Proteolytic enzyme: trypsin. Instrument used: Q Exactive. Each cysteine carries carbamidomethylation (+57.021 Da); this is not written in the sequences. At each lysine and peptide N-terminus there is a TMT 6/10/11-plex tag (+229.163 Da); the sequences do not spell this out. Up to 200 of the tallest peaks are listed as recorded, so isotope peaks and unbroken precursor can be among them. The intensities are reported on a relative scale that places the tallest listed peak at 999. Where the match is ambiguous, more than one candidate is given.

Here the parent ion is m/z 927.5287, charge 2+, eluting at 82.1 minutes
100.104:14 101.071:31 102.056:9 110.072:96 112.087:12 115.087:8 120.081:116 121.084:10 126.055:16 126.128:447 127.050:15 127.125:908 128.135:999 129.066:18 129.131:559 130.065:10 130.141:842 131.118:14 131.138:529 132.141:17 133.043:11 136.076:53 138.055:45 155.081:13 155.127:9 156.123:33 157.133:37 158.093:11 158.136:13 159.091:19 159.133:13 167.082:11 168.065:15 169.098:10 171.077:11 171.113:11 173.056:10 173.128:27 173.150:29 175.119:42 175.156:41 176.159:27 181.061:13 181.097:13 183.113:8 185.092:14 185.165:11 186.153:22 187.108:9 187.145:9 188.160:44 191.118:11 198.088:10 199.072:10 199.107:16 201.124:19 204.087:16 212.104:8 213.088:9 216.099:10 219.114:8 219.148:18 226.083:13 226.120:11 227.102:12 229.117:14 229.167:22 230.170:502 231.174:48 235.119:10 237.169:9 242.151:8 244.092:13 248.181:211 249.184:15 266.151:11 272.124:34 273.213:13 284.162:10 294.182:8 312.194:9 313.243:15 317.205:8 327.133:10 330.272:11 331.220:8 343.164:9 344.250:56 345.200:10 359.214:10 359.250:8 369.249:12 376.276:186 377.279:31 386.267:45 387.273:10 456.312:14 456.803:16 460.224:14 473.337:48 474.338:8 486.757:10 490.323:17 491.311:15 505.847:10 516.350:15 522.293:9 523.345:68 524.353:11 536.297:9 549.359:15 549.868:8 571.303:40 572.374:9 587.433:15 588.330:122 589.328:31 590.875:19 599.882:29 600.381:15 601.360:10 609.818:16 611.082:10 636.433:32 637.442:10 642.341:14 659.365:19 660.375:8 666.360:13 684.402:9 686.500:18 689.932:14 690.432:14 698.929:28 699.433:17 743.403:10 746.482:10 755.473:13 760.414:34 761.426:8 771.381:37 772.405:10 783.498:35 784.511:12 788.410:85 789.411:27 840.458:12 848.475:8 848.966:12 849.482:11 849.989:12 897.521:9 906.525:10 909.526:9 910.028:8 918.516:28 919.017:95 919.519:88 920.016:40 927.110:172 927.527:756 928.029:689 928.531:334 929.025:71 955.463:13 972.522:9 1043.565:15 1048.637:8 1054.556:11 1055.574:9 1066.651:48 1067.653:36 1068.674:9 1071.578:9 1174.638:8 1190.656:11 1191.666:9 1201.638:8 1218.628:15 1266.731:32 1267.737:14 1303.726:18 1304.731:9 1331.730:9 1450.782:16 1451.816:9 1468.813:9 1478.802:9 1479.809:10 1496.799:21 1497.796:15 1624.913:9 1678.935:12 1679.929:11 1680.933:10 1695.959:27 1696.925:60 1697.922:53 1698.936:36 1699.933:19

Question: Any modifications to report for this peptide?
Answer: No, none to report.

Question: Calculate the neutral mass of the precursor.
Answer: The neutral mass is 1853.043 Da, from (m/z − 1.00728) × 2.

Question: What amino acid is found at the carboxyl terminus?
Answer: Lysine, written K.

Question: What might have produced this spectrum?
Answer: RSDAEPSVFLFK
Confidence: 0.99

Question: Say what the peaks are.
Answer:
immonium E 102.056
immonium R-NH3 112.087
immonium F 120.081
immonium F iso1 121.084
reporter ion 126.128
reporter ion 127.125
reporter ion 128.135
reporter ion 129.131
reporter ion 130.141
reporter ion 131.138
reporter ion iso1 132.141
whole tag 230.170
whole tag iso1 231.174
int(PSV-H2O) 266.151
int(PSV) 284.162
y1-NH3 359.250
y1 376.276
y1 iso1 377.279
b1 386.267
b1 iso1 387.273
b7++ 486.757
y2 523.345
y2 iso1 524.353
b3-NH3 571.303
b3 588.330
b3 iso1 589.328
b9++ 609.818
y3 636.433
y3 iso1 637.442
b4-NH3 642.341
b4 659.365
b4 iso1 660.375
b10++ 666.360
a5 760.414
b5-NH3 771.381
y4 783.498
b5 788.410
b5 iso1 789.411
precursor-H2O++ 918.516
precursor-NH3++ 919.017
precursor-NH3++ iso1 919.519
precursor-NH3++ iso2 920.016
precursor++ 927.527
precursor++ iso1 928.029
precursor++ iso2 928.531
precursor++ iso3 929.025
b7-NH3 955.463
y7-H2O 1048.637
y7 1066.651
y7 iso1 1067.653
b9 1218.628
y9 1266.731
y9 iso1 1267.737
a10 1303.726
a10 iso1 1304.731
b10 1331.730
y11-H2O 1450.782
b11 1478.802
b11 iso1 1479.809

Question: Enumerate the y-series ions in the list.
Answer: y1, y2, y3, y4, y7 and y9.